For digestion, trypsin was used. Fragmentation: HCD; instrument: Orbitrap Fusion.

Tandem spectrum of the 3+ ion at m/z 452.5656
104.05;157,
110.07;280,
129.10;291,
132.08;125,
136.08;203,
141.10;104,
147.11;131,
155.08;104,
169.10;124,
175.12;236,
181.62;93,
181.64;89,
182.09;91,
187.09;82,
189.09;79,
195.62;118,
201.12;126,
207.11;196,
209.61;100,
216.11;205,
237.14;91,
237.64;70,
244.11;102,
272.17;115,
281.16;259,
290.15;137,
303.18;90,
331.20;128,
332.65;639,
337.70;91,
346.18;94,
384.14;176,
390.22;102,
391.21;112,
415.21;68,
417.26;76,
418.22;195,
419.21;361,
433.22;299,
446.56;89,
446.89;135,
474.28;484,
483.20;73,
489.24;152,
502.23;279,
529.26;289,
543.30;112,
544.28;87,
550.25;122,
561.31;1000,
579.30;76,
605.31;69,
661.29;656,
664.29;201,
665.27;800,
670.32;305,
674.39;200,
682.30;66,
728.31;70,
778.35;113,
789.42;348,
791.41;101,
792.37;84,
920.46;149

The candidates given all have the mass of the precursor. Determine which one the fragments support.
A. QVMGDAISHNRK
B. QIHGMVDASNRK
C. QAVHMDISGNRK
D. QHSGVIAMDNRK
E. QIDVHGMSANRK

C; QAVHMDISGNRK. How many b and y ions match? 2 for A, 5 for B, 12 for C, 2 for D and 2 for E.

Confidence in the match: near certain
Assignments: 104.05 immonium M; 110.07 immonium H; 129.10 y1-H2O; 147.11 y1; 182.09 b2-H2O; 201.12 int IS; 209.61 b4-H2O 2+; 237.14 int VH; 237.64 y4 2+; 281.16 y5 2+; 332.65 b6-H2O 2+; 337.70 y6 2+; 384.14 int HMD; 415.21 int SGNR; 417.26 y3; 418.22 b4-H2O; 419.21 b4-NH3; 446.56 precursor-H2O 3+; 446.89 precursor-NH3 3+; 474.28 y4; 483.20 int VHMD; 529.26 y9 2+; 543.30 y5-H2O; 544.28 y5-NH3; 550.25 b5-NH3; 561.31 y5; 664.29 b6-H2O; 665.27 b6-NH3; 674.39 y6; 682.30 b6; 778.35 b7-NH3; 789.42 y7; 920.46 y8